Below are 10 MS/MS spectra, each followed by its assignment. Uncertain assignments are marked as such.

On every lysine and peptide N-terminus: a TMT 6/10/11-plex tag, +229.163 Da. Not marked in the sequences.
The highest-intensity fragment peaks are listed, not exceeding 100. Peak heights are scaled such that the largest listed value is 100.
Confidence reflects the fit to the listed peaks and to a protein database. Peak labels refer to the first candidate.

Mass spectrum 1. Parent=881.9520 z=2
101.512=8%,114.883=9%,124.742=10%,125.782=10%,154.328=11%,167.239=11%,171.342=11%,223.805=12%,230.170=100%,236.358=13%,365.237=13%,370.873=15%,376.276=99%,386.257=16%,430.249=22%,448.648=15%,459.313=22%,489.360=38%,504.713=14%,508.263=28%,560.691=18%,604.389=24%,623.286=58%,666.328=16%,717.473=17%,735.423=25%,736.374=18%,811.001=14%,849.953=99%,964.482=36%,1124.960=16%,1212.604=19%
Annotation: 376.276 (y1), 508.263 (b2), 623.286 (b3), 736.374 (b4), 964.482 (b6), 459.313 (y2-CH4SO), 735.423 (y4-CH4SO), 365.237 (a1), 849.953 (prec-CH4SO++), 230.170 (tag ion)
Best hit: YDDLIDEFM(+15.99)K (prob. 99%)
Organism: Canis lupus

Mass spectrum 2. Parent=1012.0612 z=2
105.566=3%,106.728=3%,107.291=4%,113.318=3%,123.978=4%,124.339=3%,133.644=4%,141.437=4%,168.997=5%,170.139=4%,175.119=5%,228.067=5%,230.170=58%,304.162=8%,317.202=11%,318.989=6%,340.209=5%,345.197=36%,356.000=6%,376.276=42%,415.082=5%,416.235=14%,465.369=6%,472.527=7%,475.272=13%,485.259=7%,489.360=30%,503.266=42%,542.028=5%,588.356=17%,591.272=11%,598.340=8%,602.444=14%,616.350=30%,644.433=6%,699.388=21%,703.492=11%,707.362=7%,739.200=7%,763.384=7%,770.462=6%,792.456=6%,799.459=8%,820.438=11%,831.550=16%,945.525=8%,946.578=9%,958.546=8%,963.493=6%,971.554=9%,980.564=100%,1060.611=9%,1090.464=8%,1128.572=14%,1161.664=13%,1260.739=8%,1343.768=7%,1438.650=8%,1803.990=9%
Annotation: 376.276 (y1), 489.360 (y2), 602.444 (y3), 703.492 (y4), 831.550 (y6), 946.578 (y7), 1060.611 (y8), 1161.664 (y9), 1260.739 (y10), 345.197 (b1), 416.235 (b2), 503.266 (b3), 616.350 (b4), 763.384 (b5), 963.493 (b7), 1343.768 (y11-CH4SO), 485.259 (b3-H2O), 598.340 (b4-H2O), 699.388 (b5-CH4SO), 1128.572 (b9-CH4SO), 317.202 (a1), 475.272 (a3), 588.356 (a4), 230.170 (tag ion)
Best hit: DASLM(+15.99)VTNDGATILK (prob. 99%)

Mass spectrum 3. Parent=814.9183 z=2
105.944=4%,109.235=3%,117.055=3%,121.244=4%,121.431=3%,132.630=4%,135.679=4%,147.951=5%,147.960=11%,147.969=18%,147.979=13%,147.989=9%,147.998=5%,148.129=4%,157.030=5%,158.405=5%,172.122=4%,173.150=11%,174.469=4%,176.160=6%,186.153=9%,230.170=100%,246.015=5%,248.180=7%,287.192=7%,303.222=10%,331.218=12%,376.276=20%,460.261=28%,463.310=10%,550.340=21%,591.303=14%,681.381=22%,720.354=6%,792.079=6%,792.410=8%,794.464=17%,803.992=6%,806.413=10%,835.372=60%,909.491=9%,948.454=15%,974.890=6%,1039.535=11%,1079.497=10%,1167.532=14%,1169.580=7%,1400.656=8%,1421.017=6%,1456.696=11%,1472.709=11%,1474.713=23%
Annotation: 376.276 (y1), 463.310 (y2), 550.340 (y3), 681.381 (y4), 794.464 (y5), 909.491 (y6), 1169.580 (y8), 331.218 (b1), 460.261 (b2), 591.303 (b3), 835.372 (b5), 948.454 (b6), 1079.497 (b7), 303.222 (a1), 806.413 (prec-NH3++), 230.170 (tag ion)
Best hit: TEMEDLMSSK (prob. 99%)
Organism: Canis lupus

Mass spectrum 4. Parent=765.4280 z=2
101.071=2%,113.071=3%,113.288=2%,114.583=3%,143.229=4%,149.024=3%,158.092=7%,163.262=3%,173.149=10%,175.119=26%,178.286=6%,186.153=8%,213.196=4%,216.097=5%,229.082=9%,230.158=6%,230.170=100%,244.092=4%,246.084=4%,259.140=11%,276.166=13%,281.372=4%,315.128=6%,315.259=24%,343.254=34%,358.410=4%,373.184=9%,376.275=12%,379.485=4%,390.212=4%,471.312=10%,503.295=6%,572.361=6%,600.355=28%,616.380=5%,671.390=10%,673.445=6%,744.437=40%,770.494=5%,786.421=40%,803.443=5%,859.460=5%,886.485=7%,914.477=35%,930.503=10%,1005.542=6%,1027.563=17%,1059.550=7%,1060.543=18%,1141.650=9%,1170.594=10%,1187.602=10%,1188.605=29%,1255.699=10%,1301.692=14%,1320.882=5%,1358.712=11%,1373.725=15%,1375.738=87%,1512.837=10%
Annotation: 175.119 (y1), 276.166 (y2), 390.212 (y3), 503.295 (y4), 616.380 (y5), 744.437 (y6), 859.460 (y7), 930.503 (y8), 1059.550 (y9), 1187.602 (y10), 343.254 (b1), 471.312 (b2), 600.355 (b3), 671.390 (b4), 786.421 (b5), 914.477 (b6), 1027.563 (b7), 158.092 (y1-NH3), 259.140 (y2-NH3), 373.184 (y3-NH3), 1170.594 (y10-NH3), 315.259 (a1), 572.361 (a3), 886.485 (a6), 216.097 (NT internal), 244.092 (DQ internal), 315.128 (ADQ internal), 101.071 (Imm-Q), 230.170 (tag ion)
Best hit: LQEADQLLNTR (prob. 99%)
Organism: Canis lupus

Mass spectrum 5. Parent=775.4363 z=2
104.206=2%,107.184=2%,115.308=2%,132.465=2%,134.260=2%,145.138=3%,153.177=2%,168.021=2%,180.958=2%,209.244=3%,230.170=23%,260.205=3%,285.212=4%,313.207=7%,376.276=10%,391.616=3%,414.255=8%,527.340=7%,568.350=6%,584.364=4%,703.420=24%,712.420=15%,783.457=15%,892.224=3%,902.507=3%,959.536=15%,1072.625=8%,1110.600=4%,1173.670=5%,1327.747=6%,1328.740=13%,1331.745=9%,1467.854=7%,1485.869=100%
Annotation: 376.276 (y1), 703.420 (y4), 902.507 (y6), 959.536 (y7), 1072.625 (y8), 1173.670 (y9), 414.255 (b2-CH4SO), 527.340 (b3-CH4SO), 584.364 (b4-CH4SO), 712.420 (b5-CH4SO), 783.457 (b6-CH4SO), 1110.600 (b9-CH4SO), 230.170 (tag ion)
Best hit: M(+15.99)TIGQAPTEK (prob. 95%)
Organism: Canis lupus

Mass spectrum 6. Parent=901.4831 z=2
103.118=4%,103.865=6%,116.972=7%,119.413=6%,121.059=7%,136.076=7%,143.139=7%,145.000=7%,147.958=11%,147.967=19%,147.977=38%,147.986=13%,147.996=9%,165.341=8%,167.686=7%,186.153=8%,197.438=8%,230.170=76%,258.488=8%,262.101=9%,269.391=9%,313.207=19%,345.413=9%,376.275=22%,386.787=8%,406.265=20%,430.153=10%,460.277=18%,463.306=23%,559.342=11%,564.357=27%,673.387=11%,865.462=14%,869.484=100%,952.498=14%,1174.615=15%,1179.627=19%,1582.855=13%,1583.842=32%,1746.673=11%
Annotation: 376.275 (y1), 463.306 (y2), 564.357 (y3), 865.462 (y5), 952.498 (y6), 1179.627 (y9), 460.277 (b2-CH4SO), 559.342 (b3-CH4SO), 673.387 (b5-CH4SO), 1174.615 (b9-CH4SO), 869.484 (prec-CH4SO++), 230.170 (tag ion)
Best hit: M(+15.99)FVGGLSWDTSK (prob. 85%); or other (prob. 15%)
Organism: Canis lupus

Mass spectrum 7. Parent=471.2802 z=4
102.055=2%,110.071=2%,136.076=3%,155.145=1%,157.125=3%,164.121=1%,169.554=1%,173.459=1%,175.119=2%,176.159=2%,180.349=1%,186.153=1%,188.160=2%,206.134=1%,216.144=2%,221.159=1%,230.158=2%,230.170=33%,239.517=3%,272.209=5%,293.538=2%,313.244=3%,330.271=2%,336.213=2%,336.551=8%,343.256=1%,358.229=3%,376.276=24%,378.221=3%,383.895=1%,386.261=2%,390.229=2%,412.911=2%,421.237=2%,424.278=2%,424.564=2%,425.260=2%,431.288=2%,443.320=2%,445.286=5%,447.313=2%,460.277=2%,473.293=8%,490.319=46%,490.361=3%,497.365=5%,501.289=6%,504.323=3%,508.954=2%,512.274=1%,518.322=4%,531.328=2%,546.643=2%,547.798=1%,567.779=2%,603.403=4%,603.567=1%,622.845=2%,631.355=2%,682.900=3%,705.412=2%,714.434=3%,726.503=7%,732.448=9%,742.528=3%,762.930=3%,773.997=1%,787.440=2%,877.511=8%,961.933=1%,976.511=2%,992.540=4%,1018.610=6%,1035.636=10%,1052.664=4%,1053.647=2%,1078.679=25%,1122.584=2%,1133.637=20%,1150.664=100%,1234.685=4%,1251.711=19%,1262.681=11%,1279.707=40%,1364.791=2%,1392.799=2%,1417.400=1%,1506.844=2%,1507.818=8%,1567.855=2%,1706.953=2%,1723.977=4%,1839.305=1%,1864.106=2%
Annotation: 376.276 (y1), 490.319 (y2), 603.403 (y3), 732.448 (y4), 976.511 (y6), 1035.636 (b4), 518.322 (b4++), 1150.664 (b5), 1279.707 (b6), 1392.799 (b7), 1506.844 (b8), 473.293 (y2-NH3), 714.434 (y4-H2O), 726.503 (b2-NH3), 445.286 (b3-NH3++), 1018.610 (b4-NH3), 1133.637 (b5-NH3), 1262.681 (b6-NH3), 631.355 (b6-H2O++), 1251.711 (a6), 1364.791 (a7), 102.055 (Imm-E), 136.076 (Imm-Y), 230.170 (tag ion)
Best hit: RKYEDEINK (prob. 60%); or RKYEDELNK (prob. 30%)
The sequence fits with Ile and with Leu.

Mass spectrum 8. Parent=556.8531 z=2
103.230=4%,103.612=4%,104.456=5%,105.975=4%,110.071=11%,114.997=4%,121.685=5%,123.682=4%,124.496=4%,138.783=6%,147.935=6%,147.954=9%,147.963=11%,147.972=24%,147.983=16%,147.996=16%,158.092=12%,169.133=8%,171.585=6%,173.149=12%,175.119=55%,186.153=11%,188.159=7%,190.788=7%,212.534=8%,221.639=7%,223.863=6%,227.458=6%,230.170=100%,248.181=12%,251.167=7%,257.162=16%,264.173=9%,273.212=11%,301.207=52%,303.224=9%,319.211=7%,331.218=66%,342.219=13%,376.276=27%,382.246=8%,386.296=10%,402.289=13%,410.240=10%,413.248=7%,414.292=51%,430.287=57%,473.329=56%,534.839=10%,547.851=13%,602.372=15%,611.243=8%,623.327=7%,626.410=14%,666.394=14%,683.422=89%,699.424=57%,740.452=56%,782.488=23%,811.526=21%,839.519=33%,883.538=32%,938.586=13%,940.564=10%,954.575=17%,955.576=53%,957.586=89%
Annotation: 175.119 (y1), 782.488 (y8), 331.218 (b1), 430.287 (b2), 626.410 (b4), 683.422 (b5), 740.452 (b6), 839.519 (b7), 938.586 (b8), 158.092 (y1-NH3), 257.162 (y2-NH3), 413.248 (y4-NH3), 666.394 (y7-NH3), 303.224 (a1), 402.289 (a2), 811.526 (a7), 547.851 (prec-H2O++), 410.240 (PVGGV internal), 230.170 (tag ion)
Best hit: TVPVGGVVR (prob. 95%)
Organism: Canis lupus

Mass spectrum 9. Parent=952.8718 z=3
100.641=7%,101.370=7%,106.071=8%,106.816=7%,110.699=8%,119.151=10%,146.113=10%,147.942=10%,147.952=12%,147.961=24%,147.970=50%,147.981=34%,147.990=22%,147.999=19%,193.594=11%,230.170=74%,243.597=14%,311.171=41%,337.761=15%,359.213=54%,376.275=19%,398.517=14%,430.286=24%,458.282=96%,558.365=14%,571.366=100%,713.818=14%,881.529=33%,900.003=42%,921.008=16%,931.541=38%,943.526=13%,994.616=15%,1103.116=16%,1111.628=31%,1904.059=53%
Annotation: 376.275 (y1), 359.213 (b1), 458.282 (b2), 571.366 (b3), 881.529 (b6), 994.616 (b7), 430.286 (a2), 931.541 (prec-CH4SO+++), 311.171 (PVN internal), 230.170 (tag ion)
Best hit: EVIPVNIPEAQEEM(+15.99)KEVAK (prob. 90%)
Organism: Canis lupus

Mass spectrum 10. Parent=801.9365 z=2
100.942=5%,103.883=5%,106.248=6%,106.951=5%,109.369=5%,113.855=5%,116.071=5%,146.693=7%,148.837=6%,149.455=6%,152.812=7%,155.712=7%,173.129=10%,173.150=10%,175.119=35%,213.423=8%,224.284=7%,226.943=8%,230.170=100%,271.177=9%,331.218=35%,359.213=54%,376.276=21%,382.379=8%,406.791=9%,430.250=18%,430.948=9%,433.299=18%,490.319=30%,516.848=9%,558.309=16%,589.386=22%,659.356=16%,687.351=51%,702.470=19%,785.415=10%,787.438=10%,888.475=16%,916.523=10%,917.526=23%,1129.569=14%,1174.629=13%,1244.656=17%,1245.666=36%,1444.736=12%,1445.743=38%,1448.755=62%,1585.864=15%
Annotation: 175.119 (y1), 916.523 (y8), 1244.656 (y11), 359.213 (b1), 430.250 (b2), 558.309 (b3), 687.351 (b4), 1129.569 (b8), 271.177 (y2-NH3), 331.218 (a1), 659.356 (a4), 230.170 (tag ion)
Best hit: EAQELSQNVSIR (prob. 85%); or other (prob. 15%)

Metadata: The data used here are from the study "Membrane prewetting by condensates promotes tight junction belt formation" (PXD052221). Sample origin: Canis lupus familiaris. The sample was digested using trypsin. The data come from Orbitrap Fusion Lumos.